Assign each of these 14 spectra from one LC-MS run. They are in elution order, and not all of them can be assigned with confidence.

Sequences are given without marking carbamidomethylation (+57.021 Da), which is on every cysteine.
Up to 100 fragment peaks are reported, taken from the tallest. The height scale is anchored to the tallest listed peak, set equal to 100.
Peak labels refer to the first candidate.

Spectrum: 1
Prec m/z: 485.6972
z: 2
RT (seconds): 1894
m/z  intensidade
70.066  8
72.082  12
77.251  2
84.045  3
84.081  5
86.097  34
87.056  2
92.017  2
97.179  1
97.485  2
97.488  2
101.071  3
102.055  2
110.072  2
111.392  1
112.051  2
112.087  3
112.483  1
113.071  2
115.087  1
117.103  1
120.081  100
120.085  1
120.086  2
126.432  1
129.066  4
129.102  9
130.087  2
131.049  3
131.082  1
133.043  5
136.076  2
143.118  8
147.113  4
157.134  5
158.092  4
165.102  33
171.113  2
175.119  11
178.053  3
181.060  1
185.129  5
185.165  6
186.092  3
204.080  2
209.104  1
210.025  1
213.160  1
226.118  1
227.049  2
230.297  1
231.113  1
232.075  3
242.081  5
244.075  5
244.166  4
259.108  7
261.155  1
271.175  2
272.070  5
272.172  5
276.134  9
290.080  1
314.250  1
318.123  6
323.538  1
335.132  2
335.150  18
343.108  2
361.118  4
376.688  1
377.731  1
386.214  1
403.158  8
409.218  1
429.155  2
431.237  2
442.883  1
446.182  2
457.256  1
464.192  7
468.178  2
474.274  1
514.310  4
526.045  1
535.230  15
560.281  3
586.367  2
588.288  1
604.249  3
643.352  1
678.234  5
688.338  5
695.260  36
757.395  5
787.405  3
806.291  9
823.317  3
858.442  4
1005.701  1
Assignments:
* 120.081 = imm F
* 695.260 = y5
* 335.150 = y2
* 535.230 = y4
* 175.119 = y1
* 806.291 = y6-NH3
* 276.134 = b2
* 403.158 = y6-H2O^2
* 259.108 = b2-NH3
* 464.192 = y3
* 318.123 = y2-NH3
* 678.234 = y5-NH3
* 272.070 = internal EC-H2O
* 133.043 = imm C(cam)
* 158.092 = y1-NH3
* 361.118 = internal CAE
* 84.045 = imm E-H2O
* 823.317 = y6
* 101.071 = imm Q
* 232.075 = internal CA
* 112.087 = imm R-NH3
* 204.080 = internal CA-CO
* 102.055 = imm E
* 446.182 = y3-H2O
* 343.108 = internal CAE-H2O
* 290.080 = internal EC
Potential peptides:
* FQCAECR (prob. 0.99)
Explained intensity: 51%; Bonds covered: 6 of 6; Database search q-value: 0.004

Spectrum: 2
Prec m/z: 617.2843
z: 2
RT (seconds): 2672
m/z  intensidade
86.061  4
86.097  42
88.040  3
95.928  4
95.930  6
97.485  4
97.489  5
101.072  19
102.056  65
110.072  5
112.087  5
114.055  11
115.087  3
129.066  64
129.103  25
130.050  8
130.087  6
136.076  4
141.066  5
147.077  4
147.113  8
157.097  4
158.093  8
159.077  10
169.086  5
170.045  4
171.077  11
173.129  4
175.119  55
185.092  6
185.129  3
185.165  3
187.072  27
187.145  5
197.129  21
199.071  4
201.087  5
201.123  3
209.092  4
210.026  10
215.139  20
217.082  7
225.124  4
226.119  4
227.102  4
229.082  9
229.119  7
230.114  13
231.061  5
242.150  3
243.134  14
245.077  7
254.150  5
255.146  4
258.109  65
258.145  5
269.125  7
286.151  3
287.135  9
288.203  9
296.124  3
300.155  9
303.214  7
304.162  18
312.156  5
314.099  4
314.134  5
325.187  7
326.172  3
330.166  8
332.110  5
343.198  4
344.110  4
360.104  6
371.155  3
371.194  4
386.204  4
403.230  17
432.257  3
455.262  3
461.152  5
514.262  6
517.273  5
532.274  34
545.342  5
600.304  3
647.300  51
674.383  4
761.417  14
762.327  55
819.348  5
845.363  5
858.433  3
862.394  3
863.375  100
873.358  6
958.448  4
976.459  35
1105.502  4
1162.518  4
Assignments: none
Potential peptides: unknown

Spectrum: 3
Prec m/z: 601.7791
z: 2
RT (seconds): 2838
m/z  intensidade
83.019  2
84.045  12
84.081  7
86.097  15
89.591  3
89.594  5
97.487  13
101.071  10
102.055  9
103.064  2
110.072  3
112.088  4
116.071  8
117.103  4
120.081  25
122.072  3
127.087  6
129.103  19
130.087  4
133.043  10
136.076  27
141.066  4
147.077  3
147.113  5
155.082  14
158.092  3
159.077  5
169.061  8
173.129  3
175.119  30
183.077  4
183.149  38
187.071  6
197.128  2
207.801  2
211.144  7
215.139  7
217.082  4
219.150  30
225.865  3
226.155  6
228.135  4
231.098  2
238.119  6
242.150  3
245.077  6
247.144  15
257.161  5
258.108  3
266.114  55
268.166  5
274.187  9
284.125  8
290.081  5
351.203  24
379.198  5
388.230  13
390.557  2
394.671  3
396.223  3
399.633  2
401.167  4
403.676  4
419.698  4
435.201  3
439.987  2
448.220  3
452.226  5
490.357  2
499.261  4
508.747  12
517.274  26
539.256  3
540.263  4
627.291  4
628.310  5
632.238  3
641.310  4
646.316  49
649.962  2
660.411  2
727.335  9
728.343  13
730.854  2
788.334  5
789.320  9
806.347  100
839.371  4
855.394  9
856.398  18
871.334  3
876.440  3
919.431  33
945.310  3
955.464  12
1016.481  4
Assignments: none
Potential peptides: no confident match

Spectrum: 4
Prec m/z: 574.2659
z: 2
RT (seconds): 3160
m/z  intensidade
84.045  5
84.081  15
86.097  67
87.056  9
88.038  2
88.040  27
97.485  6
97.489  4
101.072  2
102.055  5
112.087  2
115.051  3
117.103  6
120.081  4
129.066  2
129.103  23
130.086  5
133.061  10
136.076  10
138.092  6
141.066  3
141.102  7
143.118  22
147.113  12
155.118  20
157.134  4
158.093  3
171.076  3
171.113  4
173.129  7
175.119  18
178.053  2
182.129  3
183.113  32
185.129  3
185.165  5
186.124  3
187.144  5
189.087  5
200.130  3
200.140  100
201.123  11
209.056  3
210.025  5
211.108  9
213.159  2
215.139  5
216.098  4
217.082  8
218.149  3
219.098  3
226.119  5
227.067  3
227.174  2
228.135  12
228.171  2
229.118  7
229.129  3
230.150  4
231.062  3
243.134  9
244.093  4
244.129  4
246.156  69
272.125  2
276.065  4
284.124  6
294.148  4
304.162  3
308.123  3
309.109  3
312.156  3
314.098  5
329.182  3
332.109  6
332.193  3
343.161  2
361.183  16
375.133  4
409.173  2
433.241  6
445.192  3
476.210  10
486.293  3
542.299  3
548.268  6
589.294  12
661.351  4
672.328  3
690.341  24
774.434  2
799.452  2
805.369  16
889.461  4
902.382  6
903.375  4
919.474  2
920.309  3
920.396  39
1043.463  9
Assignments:
* 200.140 = a2
* 86.097 = imm L/I
* 920.396 = y8
* 88.040 = imm D
* 690.341 = y6
* 175.119 = y1
* 805.369 = y7
* 361.183 = y3
* 228.135 = b2
* 589.294 = y5
* 476.210 = y4
* 211.108 = b2-NH3
* 87.056 = a1
* 902.382 = y8-H2O
* 332.109 = internal DDT
* 314.098 = internal DDT-H2O
* 903.375 = y8-NH3
* 158.093 = y1-NH3
* 445.192 = internal LDDT
* 112.087 = imm R-NH3
* 343.161 = b3
Potential peptides:
* NLDDTIDD(me)GR (prob. 0.75)

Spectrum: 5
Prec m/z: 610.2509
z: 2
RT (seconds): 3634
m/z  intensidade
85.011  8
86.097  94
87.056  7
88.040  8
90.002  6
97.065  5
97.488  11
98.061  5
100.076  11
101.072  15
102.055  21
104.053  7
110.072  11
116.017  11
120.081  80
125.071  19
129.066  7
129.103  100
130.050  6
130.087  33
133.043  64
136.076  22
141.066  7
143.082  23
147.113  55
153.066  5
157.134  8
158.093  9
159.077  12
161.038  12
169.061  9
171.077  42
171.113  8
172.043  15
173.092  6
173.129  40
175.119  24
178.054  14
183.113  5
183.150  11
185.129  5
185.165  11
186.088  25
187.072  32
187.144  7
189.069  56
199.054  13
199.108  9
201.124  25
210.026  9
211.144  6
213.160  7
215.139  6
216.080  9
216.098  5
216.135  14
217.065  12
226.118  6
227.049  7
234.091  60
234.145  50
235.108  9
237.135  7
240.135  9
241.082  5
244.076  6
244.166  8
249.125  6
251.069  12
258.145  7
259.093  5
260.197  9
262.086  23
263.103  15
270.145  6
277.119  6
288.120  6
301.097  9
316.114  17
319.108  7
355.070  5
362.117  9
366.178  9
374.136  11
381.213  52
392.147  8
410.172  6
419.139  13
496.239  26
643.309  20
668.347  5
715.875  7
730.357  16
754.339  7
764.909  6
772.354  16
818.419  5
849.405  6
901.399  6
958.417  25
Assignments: none
Potential peptides: not identified

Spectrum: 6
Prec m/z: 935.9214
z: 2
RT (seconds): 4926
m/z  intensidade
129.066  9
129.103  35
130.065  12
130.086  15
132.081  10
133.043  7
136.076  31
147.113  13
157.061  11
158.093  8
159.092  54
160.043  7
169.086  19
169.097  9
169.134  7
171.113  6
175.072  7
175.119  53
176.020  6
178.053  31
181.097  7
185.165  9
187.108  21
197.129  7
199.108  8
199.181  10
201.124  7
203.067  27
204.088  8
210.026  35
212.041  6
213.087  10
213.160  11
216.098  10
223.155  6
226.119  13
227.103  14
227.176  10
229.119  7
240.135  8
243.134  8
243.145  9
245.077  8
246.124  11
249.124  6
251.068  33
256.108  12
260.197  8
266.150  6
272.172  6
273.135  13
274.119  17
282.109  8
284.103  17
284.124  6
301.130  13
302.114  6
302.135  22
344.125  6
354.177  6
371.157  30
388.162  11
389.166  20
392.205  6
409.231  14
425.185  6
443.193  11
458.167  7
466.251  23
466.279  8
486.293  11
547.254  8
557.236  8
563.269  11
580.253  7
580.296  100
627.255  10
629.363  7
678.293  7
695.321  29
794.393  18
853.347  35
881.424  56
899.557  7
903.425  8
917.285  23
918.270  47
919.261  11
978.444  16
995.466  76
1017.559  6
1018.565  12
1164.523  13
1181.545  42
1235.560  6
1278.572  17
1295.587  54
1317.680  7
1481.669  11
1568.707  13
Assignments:
* 580.296 = y5
* 995.466 = y9
* 881.424 = y8
* 1295.587 = y11
* 159.092 = imm W
* 175.119 = y1
* 1181.545 = y10
* 371.157 = b4-H2O
* 695.321 = y6
* 203.067 = b2
* 466.251 = y4
* 302.135 = b3
* 187.108 = internal VS
* 389.166 = b4
* 794.393 = y7
* 1278.572 = y11-NH3
* 274.119 = internal SW
* 978.444 = y9-NH3
* 409.231 = y3
* 1164.523 = y10-NH3
* 273.135 = internal WN-CO
* 1568.707 = y13
* 301.130 = internal WN
* 256.108 = internal SW-H2O
* 563.269 = y5-NH3
* 388.162 = internal SWN
* 1481.669 = y12
* 246.124 = internal SW-CO
* 169.097 = internal VS-H2O
* 158.093 = y1-NH3
* 557.236 = b5-H2O
* 678.293 = y6-NH3
* 175.072 = a2
* 392.205 = y3-NH3
* 284.124 = b3-H2O
Potential peptides:
* SDVSWNWNSVDNGPHR selected as M+1 (prob. 0.99)
Explained intensity: 52%; Bonds covered: 13 of 15; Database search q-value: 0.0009

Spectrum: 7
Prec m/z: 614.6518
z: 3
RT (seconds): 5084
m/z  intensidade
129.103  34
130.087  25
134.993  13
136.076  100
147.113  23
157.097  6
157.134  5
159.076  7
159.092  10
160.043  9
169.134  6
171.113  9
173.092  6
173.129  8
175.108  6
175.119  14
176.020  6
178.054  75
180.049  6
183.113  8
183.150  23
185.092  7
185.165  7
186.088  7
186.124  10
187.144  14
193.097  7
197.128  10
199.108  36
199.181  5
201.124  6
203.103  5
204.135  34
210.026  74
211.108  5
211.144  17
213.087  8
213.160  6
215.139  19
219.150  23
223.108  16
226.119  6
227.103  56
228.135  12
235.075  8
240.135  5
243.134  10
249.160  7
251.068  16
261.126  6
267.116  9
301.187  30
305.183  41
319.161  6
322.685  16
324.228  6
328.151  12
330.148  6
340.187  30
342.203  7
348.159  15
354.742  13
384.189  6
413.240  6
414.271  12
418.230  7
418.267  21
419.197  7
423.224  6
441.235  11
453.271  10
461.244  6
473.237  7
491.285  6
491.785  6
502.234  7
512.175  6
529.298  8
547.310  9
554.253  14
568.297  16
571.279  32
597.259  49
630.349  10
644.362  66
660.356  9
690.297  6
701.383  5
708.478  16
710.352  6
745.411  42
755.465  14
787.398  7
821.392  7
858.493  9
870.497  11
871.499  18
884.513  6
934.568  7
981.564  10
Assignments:
* 136.076 = imm Y
* 644.362 = y6
* 745.411 = y7
* 305.183 = y3
* 129.103 = y1-H2O
* 204.135 = y2
* 340.187 = internal PEI
* 130.087 = y1-NH3
* 147.113 = y1
* 418.267 = y4
* 322.685 = y6^2
* 348.159 = b3
* 328.151 = internal TPE
* 441.235 = internal ITPE
* 186.124 = y2-H2O
* 547.310 = y5
* 858.493 = y8
* 173.129 = a2
* 183.113 = b2-H2O
* 529.298 = y5-H2O
* 821.392 = b8
* 419.197 = internal SM(ox)LA
* 201.124 = b2
* 330.148 = b3-H2O
* 461.244 = b4
Potential peptides:
* ISM(ox)LATMGYITPEITGK (prob. 0.99)
Explained intensity: 36%; Bonds covered: 12 of 16; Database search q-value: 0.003

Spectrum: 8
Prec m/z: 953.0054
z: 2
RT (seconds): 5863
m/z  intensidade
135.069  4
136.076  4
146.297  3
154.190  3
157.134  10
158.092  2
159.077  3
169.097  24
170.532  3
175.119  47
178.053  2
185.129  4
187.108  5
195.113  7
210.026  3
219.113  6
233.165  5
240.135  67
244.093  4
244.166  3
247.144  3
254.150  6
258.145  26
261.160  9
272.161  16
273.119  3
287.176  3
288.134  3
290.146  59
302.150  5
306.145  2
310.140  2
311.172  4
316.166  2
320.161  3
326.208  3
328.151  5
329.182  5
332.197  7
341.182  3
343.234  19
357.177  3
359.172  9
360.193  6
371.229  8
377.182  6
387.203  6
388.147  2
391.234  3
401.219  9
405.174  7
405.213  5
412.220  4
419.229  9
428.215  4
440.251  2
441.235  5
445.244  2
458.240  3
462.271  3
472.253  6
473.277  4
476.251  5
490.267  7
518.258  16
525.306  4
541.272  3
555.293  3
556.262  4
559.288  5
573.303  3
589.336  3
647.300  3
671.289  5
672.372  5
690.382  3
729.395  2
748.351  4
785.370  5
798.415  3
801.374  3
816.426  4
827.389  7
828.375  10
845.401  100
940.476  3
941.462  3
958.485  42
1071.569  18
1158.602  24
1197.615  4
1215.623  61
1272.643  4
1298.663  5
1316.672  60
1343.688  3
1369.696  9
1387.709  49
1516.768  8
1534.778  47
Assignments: none
Potential peptides: unknown

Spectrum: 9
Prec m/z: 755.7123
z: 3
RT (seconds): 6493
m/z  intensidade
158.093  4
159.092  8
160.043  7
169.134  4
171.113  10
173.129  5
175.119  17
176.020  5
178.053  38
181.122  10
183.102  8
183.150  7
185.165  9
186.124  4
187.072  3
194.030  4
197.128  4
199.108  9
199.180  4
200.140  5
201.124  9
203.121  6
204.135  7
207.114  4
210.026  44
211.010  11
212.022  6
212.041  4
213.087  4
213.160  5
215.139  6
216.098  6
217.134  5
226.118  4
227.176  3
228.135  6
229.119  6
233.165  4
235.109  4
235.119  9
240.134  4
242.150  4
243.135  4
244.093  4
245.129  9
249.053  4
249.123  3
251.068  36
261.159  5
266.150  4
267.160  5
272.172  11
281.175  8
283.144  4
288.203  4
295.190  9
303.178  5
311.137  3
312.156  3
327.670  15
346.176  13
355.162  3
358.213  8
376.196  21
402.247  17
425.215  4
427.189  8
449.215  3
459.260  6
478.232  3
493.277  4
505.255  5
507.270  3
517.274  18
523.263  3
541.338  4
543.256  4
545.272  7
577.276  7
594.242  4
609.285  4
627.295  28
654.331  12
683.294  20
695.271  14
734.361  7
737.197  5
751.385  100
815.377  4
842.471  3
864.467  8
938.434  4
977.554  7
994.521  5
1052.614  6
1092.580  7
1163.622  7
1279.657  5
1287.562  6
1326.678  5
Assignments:
* 751.385 = y6
* 376.196 = y6^2
* 517.274 = y4
* 175.119 = y1
* 402.247 = y3
* 327.670 = y5^2
* 346.176 = b3
* 654.331 = y5
* 171.113 = a2
* 199.108 = b2
* 864.467 = y7
* 358.213 = internal PFL
* 1163.622 = y10
* 1092.580 = y9
* 977.554 = y8
* 734.361 = y6-NH3
* 577.276 = internal PHDVQ
* 459.260 = b4
* 1287.562 = b12
* 1326.678 = y11
* 303.178 = y2
* 938.434 = b9
* 158.093 = y1-NH3
* 449.215 = internal PHDV
Potential peptides:
* TPFLM(ox)SGTSYADLLPHDVQR selected as M+1 (prob. 0.99)
Explained intensity: 36%; Bonds covered: 14 of 19; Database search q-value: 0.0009

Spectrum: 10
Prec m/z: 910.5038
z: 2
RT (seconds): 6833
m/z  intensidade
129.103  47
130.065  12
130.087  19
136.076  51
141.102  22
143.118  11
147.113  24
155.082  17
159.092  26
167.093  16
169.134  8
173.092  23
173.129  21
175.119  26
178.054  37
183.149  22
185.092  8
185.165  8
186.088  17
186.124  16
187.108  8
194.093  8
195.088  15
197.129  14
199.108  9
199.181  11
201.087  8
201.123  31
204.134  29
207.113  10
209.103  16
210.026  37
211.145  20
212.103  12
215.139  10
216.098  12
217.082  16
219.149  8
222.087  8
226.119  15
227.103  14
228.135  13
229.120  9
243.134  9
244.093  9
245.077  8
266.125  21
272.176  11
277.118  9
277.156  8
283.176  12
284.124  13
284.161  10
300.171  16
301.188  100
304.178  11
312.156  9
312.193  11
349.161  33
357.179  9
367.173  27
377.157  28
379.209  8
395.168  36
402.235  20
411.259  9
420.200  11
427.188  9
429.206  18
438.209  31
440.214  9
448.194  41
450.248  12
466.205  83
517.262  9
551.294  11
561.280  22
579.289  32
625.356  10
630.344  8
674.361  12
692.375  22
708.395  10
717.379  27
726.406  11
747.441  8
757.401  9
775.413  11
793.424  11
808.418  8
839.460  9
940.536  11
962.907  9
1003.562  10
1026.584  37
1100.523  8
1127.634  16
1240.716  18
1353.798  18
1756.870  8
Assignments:
* 301.188 = y3
* 466.205 = b5
* 129.103 = y1-H2O
* 448.194 = b5-H2O
* 1026.584 = y10
* 395.168 = b4
* 579.289 = b6
* 438.209 = a5
* 204.134 = y2
* 377.157 = b4-H2O
* 717.379 = y7
* 367.173 = a4
* 147.113 = y1
* 173.092 = a2
* 561.280 = b6-H2O
* 692.375 = b7
* 266.125 = internal AGH
* 402.235 = y4
* 130.087 = y1-NH3
* 1240.716 = y12
* 1353.798 = y13
* 1127.634 = y11
* 186.124 = y2-H2O
* 283.176 = y3-H2O
* 674.361 = b7-H2O
* 775.413 = b8-H2O
* 793.424 = b8
* 312.193 = internal LTP
* 551.294 = a6
* 625.356 = internal PLVSLD
* 1003.562 = b10
* 284.161 = y3-NH3
* 411.259 = internal TPLV
* 517.262 = y5
* 379.209 = internal GHAI
* 187.108 = y2-NH3
* 630.344 = y6
* 201.087 = b2
Potential peptides:
* EAGHAILTPLVSLDTPGK selected as M+1 (prob. 0.99)
Explained intensity: 50%; Bonds covered: 14 of 17; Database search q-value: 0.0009

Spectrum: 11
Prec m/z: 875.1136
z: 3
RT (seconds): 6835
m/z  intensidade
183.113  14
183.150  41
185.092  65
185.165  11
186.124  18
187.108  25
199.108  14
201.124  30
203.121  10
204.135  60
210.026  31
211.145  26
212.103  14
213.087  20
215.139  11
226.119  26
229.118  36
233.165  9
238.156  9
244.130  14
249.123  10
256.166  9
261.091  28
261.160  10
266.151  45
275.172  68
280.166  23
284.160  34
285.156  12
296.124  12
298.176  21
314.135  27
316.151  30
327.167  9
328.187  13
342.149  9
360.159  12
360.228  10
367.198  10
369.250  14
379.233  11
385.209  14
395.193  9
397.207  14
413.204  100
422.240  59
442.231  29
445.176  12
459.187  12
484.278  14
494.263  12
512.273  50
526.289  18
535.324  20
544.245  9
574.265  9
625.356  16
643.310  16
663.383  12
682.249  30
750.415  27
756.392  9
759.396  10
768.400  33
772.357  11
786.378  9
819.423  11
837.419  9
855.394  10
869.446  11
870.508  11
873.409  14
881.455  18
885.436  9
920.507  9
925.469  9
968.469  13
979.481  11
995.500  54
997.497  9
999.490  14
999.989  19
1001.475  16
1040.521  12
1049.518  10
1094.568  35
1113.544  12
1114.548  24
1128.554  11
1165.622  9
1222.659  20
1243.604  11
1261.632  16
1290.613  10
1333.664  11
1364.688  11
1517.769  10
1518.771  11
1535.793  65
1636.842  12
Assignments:
* 413.204 = internal PSVE
* 275.172 = y3
* 204.135 = y2
* 422.240 = y4
* 995.500 = y9
* 512.273 = internal PSVEV
* 266.151 = internal PSV-H2O
* 183.150 = a2
* 1094.568 = y10
* 284.160 = internal PSV
* 316.151 = internal SVE
* 442.231 = internal TPKD
* 750.415 = y7
* 211.145 = b2
* 187.108 = y2-NH3
* 280.166 = b3-H2O
* 298.176 = b3
* 1222.659 = y11
* 535.324 = y5
* 186.124 = y2-H2O
* 881.455 = y8
* 526.289 = b5
* 625.356 = b6
* 328.187 = internal VEV
* 663.383 = y6
* 379.233 = b4-H2O
* 367.198 = y7-NH3^2
Potential peptides:
* LPSVEVM(ox)EGTPKDKVNMSQLFAGK selected as M+2 (prob. 0.50)
* LPSVEVMEGTP(ox)KDKVNMSQLFAGK selected as M+2 (prob. 0.40)
Too few site-determining ions to place the modification firmly.

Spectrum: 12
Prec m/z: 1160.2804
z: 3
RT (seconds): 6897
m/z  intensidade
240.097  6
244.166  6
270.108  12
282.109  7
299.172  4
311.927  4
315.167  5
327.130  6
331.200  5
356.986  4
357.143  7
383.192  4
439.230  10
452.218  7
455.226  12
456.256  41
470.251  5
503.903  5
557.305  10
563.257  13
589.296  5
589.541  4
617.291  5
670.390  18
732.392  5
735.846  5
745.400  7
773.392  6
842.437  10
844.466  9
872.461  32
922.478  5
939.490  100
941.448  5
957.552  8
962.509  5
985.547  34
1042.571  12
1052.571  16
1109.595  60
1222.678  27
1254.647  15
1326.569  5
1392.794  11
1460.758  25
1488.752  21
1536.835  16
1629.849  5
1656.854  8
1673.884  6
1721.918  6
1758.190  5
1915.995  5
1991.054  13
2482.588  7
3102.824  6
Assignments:
* 939.490 = y9
* 1109.595 = y11
* 456.256 = y4
* 985.547 = b8
* 872.461 = b7
* 1222.678 = y12
* 1460.758 = a13
* 1488.752 = b13
* 670.390 = y6
* 1052.571 = y10
* 1536.835 = y16
* 1254.647 = b11
* 1991.054 = y21
* 563.257 = b4
* 455.226 = internal PATGQ
* 1042.571 = b9
* 270.108 = internal GPD
* 1392.794 = y14
* 439.230 = y4-NH3
* 557.305 = y5
* 842.437 = y8
* 844.466 = a7
* 957.552 = a8
* 745.400 = a6
* 357.143 = internal GPDS
* 1721.918 = y18
* 773.392 = b6
* 315.167 = internal GSGL
* 470.251 = y9^2
* 383.192 = internal LGPD
Potential peptides:
* YNRD(me)PLVLGPDSFPATGQGSGLLGLPGDLTPPSR (prob. 0.70)
* YNR(me)DPLVLGPDSFPATGQGSGLLGLPGDLTPPSR (prob. 0.20)
Too few site-determining ions to place the modification firmly.

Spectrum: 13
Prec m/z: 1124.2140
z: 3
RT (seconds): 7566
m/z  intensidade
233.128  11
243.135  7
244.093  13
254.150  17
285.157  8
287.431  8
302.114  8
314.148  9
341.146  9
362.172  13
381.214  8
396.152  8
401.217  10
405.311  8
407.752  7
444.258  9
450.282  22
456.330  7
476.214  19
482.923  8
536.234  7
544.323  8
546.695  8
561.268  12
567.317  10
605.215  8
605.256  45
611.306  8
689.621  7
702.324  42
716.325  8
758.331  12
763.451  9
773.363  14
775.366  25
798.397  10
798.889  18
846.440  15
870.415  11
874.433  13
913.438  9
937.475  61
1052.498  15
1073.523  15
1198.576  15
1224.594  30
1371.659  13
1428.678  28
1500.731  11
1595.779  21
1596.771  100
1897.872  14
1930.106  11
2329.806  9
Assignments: none
Potential peptides: not identified

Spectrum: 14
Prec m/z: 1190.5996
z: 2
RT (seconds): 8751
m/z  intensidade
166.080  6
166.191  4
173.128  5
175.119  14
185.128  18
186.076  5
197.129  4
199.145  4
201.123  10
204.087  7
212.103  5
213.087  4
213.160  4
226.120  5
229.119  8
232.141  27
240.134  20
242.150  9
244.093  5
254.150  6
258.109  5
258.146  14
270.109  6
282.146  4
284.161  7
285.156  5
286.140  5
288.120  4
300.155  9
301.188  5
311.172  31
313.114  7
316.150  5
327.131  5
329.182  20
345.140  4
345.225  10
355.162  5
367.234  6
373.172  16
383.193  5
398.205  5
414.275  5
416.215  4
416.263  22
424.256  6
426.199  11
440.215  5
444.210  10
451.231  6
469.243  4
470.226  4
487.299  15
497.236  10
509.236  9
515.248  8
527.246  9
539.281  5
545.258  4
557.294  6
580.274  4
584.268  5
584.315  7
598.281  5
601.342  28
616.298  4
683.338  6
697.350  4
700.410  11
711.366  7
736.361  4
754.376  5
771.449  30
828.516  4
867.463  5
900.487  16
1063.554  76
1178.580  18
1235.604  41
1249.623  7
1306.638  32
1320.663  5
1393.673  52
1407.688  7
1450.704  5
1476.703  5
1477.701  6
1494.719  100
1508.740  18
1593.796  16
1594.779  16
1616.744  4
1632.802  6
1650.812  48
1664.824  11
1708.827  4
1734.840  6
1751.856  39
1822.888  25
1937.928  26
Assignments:
* 1063.554 = y10
* 1751.856 = y18
* 311.172 = b4-H2O
* 771.449 = y8
* 601.342 = y6
* 232.141 = y2
* 1937.928 = y20
* 1822.888 = y19
* 416.263 = y4
* 329.182 = b4
* 240.134 = internal IGS-H2O
* 185.128 = b2
* 1178.580 = y11
* 1508.740 = y15
* 373.172 = internal GSID
* 900.487 = y9
* 487.299 = y5
* 175.119 = y1
* 258.146 = internal IGS
* 700.410 = y7
* 1664.824 = y17
* 345.225 = y3
* 201.123 = internal SI
* 242.150 = b3
* 300.155 = internal IDA
* 229.119 = internal ID
* 1407.688 = y14
* 1249.623 = y12
* 584.315 = y6-NH3
* 557.294 = b6
* 424.256 = b5-H2O
* 1734.840 = y18-NH3
* 1320.663 = y13
* 301.188 = a4
* 539.281 = b6-H2O
* 316.150 = internal SID
* 258.109 = internal AAD
* 285.156 = internal AVN
* 754.376 = b9-H2O
* 173.128 = internal SI-CO
* 345.140 = internal SAAD
* 697.350 = b8-H2O
Potential peptides:
* AIGSIDASGVTSAADYEAVNAAIGR selected as M+1 (prob. 0.99)
Explained intensity: 52%; Bonds covered: 22 of 24; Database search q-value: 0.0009

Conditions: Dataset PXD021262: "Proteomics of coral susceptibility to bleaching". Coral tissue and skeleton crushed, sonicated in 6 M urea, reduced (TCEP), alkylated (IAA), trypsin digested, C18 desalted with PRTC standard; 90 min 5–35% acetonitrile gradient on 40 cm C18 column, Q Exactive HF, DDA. Recorded for this sample: organism: Montipora capitata; material: coral tissue and skeletal matrix. The digest was prepared with trypsin. The method of fragmentation was HCD.